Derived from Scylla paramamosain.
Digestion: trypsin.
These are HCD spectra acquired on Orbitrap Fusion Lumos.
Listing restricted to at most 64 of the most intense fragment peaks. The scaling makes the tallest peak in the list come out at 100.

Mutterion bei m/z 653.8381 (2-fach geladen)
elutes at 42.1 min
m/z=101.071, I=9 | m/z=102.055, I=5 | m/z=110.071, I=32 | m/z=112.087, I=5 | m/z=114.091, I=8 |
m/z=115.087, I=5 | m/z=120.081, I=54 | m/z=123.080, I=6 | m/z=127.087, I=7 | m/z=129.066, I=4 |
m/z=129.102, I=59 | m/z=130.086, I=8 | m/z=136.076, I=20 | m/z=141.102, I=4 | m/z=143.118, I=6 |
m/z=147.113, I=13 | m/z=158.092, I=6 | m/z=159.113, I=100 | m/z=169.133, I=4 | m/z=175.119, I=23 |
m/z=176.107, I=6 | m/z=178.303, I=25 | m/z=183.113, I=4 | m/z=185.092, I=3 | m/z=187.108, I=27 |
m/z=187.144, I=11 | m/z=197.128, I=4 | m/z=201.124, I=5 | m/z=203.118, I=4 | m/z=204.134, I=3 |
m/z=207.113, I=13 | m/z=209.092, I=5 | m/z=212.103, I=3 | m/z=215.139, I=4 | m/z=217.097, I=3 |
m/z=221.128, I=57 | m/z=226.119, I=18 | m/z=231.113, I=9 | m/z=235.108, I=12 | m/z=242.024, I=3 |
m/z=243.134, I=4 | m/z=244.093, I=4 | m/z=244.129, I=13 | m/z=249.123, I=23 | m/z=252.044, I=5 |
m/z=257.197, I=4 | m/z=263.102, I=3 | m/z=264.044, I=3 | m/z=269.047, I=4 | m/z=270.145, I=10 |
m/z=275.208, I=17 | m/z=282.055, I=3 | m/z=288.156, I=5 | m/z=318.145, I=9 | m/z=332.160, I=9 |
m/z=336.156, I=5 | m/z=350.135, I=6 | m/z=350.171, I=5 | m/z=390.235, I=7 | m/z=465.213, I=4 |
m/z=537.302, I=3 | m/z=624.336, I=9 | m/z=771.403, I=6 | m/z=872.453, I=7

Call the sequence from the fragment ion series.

The neutral mass of the precursor (m/z 653.8381, 2+) is 1305.662 Da.

y ions, from the C-terminus, starting at water plus a proton (19.018):
y1 147.113: +128.095 = K
y2 275.208: +128.095 = K
y3 390.235: +115.027 = D
y4 537.302: +147.067 = F
y5 624.336: +87.034 = S
y6 771.403: +147.067 = F
y7 872.453: +101.050 = T
Taking the last y ion from MH+ leaves 434.22 = unidentified residues

b-ion ladder, read starting at the N-terminus, from a single proton (1.007):
b2 187.108: +186.101 = a gap that could be S + V
b3 288.156: +101.048 = T

Joining the ladders at b 288.156 and y 872.453: 147.07 = F

That gives [186.101]TFTFSFDKK; these steps do not settle the rest.

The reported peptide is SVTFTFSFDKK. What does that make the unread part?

The gap of 186.101 is SV, calculated 186.100.
Whole peptide: calculated 1305.661 Da, measured 1305.662.

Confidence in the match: very strong
Peak identities: 120.081 -> Imm-F; 129.102 -> y1-H2O; 130.086 -> y1-NH3; 147.113 -> y1; 159.113 -> a2; 187.108 -> b2; 257.197 -> y2-H2O; 270.145 -> b3-H2O; 275.208 -> y2; 288.156 -> b3; 318.145 -> internal TFS-H2O; 332.160 -> internal TFT-H2O; 336.156 -> internal TFS; 350.135 -> internal SFD; 350.171 -> internal TFT; 390.235 -> y3; 537.302 -> y4; 624.336 -> y5; 771.403 -> y6; 872.453 -> y7